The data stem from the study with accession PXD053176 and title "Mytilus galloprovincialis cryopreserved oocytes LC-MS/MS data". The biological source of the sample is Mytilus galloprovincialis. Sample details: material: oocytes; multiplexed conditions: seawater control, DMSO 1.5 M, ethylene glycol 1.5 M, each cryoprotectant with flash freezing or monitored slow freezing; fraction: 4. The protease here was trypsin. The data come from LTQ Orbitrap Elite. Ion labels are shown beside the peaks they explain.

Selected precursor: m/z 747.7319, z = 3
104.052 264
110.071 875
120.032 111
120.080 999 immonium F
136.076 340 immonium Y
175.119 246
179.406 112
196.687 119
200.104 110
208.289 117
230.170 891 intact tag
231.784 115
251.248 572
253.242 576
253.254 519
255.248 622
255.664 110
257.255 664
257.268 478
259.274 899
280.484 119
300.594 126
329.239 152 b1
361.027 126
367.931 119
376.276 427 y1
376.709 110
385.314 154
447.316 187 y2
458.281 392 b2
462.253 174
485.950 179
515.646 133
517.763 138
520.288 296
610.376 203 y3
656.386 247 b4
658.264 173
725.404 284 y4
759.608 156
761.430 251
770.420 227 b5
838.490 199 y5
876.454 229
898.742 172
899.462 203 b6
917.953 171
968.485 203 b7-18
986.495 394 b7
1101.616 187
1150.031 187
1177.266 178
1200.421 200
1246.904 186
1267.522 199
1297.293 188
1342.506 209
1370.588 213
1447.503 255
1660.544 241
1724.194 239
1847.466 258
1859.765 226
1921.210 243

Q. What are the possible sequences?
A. (tmt)-VEPTNESFQAAIDYAK(tmt)
Chance of being right: 99%
Alternative assignments: none in contention

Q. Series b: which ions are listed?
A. b1, b2, b4, b5, b6 and b7.

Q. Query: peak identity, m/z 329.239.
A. At m/z 329.239: b1, corresponding to the first residue (V), charge 1+.